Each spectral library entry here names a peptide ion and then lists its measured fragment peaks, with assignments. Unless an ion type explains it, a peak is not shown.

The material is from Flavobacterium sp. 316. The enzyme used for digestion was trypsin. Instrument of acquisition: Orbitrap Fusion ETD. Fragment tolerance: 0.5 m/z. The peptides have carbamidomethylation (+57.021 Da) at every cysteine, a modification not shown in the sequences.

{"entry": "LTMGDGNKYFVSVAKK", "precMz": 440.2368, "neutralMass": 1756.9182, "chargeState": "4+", "ms2": [[120.22, 201, "immonium F"], [129.18, 999, "y1-H2O"], [136.13, 265, "immonium Y"], [147.16, 195, "y1"], [187.18, 396, "a2"], [197.18, 40, "b2-H2O"], [215.17, 183, "b2"], [257.21, 70, "y2-H2O"], [258.14, 81, "y2-NH3"], [275.25, 211, "y2"], [346.25, 245, "y3 or b3"], [445.31, 148, "y4"], [446.35, 48, "y4+i"], [532.39, 310, "y5"], [533.34, 95, "y5+i"], [631.51, 108, "y6"], [632.47, 48, "y6+i"], [706.73, 88, "y13(2+) or b13(2+)"], [778.55, 150, "y7"], [779.62, 58, "y7+i"], [941.51, 134, "y8"], [942.54, 75, "y8+i"]]}
Estimated probability: 0.99

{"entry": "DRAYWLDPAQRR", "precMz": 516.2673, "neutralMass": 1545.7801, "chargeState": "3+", "ms2": [[159.13, 30, "immonium W"], [175.18, 63, "y1"], [255.15, 26, "b2-NH3"], [272.19, 18, "b2"], [314.33, 999, "y5(2+)"], [326.14, 29, "b3-NH3"], [442.28, 23, "y3-NH3"], [506.31, 22, "b4"], [513.37, 45, "y4-NH3"], [530.37, 17, "y4"], [610.42, 35, "y5-NH3"], [611.42, 12, "y5-NH3+i"], [627.40, 16, "y5"], [638.63, 22, "y10(2+)"], [692.36, 39, "b5"], [693.36, 16, "b5+i"], [805.43, 55, "b6"], [806.42, 25, "b6+i"], [920.42, 219, "b7"], [921.39, 127, "b7+i"]]}
Estimated probability: 0.99